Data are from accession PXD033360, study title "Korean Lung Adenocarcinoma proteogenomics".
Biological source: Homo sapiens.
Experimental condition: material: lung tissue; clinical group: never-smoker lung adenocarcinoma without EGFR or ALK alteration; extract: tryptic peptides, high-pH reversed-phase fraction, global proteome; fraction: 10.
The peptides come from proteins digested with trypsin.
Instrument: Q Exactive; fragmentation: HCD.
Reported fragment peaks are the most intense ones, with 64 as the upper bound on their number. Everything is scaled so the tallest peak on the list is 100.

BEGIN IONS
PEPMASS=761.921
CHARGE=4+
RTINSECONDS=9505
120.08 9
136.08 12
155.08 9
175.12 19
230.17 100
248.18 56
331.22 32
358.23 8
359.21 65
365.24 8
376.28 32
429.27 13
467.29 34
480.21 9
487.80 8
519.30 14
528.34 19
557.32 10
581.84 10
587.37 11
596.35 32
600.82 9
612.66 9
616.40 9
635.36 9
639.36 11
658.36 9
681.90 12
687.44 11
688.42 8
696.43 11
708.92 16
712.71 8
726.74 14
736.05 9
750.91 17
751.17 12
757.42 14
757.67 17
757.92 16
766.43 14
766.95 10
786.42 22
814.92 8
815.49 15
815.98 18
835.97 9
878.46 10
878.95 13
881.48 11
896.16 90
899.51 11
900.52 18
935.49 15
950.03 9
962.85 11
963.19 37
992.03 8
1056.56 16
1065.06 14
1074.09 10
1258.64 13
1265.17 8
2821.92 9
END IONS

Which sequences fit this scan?
[TMT6plex]-EPTTQITEEVRDQLLEASAATRK[TMT6plex] - near certain

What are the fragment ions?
[(230.17, "cleaved tag"), (331.22, "a1"), (359.21, "b1"), (376.28, "y1"), (467.29, "y7++"), (557.32, "b3"), (596.35, "y14+++"), (616.40, "y3-NH3"), (639.36, "y15+++"), (658.36, "b4"), (687.44, "y4-NH3"), (708.92, "y11++"), (757.67, "parent-NH3++++"), (757.92, "y12-NH3++"), (766.43, "y12++"), (786.42, "b5"), (814.92, "b12++"), (835.97, "y13-NH3++"), (878.95, "b13++"), (896.16, "y22+++"), (899.51, "b6"), (935.49, "b14++"), (950.03, "y15-NH3++"), (992.03, "b15++"), (1056.56, "b16++"), (1258.64, "b9")]

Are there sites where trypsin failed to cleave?
The missed-cleavage count is 2, with no cut after R11 and R22.

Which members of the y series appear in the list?
y1, y7, y11, y12, y14, y15 and y22.

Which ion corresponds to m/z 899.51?
Identity of m/z 899.51: b6 - the first 6 residues (EPTTQI), charge 1+.

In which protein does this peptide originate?
Inositol 1,4,5-trisphosphate-gated calcium channel ITPR1 (ITPR1, Q14643), residues 1911 to 1933.